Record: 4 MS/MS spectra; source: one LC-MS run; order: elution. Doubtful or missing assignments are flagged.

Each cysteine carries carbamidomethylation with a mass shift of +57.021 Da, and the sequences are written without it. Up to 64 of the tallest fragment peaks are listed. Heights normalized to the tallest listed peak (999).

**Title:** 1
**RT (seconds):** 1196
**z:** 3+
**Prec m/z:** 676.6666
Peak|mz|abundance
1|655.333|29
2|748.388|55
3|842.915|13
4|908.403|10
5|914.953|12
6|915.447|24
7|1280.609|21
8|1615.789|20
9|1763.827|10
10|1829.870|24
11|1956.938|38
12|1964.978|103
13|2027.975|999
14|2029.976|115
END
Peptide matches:
1. AQDVDHELPM[Oxidation]KPITMMR	90%
Calculated monoisotopic mass: 2026.9638 Da | Matched intensity: 81% | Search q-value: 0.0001 | Observed mass: 2026.978 Da
Peak identities: parent-CH4SO+++ at 655.333; y6 at 748.388; b8 at 908.403; y15++ at 914.953; y15++ 13C at 915.447; b11 at 1280.609; y16 at 1956.938; parent at 2027.975

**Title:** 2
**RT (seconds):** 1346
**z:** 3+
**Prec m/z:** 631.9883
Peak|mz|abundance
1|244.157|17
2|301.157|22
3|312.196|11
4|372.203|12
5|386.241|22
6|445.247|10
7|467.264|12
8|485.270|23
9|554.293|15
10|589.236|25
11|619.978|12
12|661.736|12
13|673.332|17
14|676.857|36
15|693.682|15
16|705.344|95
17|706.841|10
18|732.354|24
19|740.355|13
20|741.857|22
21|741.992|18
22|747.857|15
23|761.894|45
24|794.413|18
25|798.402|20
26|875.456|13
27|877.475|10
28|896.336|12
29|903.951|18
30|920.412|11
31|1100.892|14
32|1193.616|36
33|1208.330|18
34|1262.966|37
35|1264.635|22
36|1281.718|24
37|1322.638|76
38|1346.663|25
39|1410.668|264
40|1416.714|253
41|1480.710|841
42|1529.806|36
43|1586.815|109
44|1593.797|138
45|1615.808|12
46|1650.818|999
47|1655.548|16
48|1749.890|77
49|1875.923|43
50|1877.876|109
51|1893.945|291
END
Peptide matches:
1. SGVGIASM[Oxidation]GVM[Oxidation]RPELAMR	35%
2. SGVGIASMGVM[Oxidation]RPELAM[Oxidation]R	30%
3. SGVGIASM[Oxidation]GVMRPELAM[Oxidation]R	25%
Too few site-determining ions to place the modification firmly.
Observed mass: 1892.943 Da
Peak identities for the first candidate: y5-H2O++ at 301.157; b6-H2O at 467.264; b6 at 485.270; b7-H2O at 554.293; y12++ at 705.344; y13-NH3++ at 732.354; y16++ at 875.456; y17++ at 903.951; y11 at 1322.638; y13-CH4SO at 1416.714; y13 at 1480.710; y14-CH4SO at 1529.806; y15-CH4SO at 1586.815; y14 at 1593.797; y15 at 1650.818; y16 at 1749.890; parent at 1893.945

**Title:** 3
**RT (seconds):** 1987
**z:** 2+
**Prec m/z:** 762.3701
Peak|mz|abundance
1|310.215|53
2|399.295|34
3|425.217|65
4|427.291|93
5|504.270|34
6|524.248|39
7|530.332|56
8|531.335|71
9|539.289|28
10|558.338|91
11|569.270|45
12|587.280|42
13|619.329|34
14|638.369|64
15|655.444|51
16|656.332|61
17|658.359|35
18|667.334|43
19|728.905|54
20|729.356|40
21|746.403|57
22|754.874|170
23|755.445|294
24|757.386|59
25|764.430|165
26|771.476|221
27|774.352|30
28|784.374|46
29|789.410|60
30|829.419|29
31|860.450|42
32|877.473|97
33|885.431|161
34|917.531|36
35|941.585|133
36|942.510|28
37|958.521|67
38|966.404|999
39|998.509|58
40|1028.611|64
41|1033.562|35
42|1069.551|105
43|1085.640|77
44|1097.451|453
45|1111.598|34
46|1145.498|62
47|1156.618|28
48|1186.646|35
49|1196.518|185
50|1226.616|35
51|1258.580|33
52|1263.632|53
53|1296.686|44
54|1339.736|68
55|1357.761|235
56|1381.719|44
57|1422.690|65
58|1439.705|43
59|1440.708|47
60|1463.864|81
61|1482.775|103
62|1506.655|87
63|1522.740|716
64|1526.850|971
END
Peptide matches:
1. LTLVMPDTMSMER	90%
Calculated monoisotopic mass: 1522.7194 Da | Matched intensity: 25% | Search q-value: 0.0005 | Observed mass: 1522.726 Da
Peak identities: b3-H2O at 310.215; b4 at 427.291; b5 at 558.338; y8 at 966.404; y9 at 1097.451; y10 at 1196.518

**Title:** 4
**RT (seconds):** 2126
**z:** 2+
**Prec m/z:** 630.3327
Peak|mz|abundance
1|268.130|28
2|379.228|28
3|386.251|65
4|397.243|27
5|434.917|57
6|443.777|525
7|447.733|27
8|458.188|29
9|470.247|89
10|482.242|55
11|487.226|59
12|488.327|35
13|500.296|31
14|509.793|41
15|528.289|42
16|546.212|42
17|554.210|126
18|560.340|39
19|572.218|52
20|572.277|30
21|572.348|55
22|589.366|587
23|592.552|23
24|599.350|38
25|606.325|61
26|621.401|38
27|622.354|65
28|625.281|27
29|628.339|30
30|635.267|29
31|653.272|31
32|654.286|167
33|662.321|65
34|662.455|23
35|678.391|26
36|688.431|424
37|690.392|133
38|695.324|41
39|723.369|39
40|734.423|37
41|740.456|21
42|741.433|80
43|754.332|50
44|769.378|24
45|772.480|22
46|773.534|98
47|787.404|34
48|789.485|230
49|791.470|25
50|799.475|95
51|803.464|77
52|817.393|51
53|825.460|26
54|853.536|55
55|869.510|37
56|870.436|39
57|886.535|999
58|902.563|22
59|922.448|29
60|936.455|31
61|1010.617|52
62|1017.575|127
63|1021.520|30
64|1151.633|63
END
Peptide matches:
1. [Gln->pyro-Glu]-QMMPTVTTVIR	99%
Calculated monoisotopic mass: 1258.6414 Da | Matched intensity: 58% | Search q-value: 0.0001 | Observed mass: 1258.651 Da
Peak identities: y8++ at 443.777; y4 at 488.327; y9-H2O++ at 500.296; b5-H2O at 554.210; b5 at 572.218; y5-NH3 at 572.348; y5 at 589.366; b6-H2O at 653.272; y6 at 688.431; b7-H2O at 754.332; y7 at 789.485; y8-NH3 at 869.510; y8 at 886.535; y9 at 1017.575

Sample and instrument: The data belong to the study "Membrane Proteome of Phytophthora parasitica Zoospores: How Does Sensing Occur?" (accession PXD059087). The sample derives from Phytophthora nicotianae. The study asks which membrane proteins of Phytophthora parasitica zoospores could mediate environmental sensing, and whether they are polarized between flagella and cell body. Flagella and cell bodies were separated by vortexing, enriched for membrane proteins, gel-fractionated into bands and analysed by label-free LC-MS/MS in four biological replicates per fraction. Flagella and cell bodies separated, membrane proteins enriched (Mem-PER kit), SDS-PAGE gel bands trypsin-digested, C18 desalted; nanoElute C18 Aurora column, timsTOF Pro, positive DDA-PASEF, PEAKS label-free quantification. The sample: material: zoospore flagella membrane fraction; time: zoospore stage; medium: V8 liquid medium, then 2% water agar for 7 days, zoospores released in water; extract: membrane-enriched (Mem-PER), SDS-PAGE gel band in-gel tryptic digest. Enzymatic digestion was performed using trypsin. Instrument of acquisition: timsTOF Pro.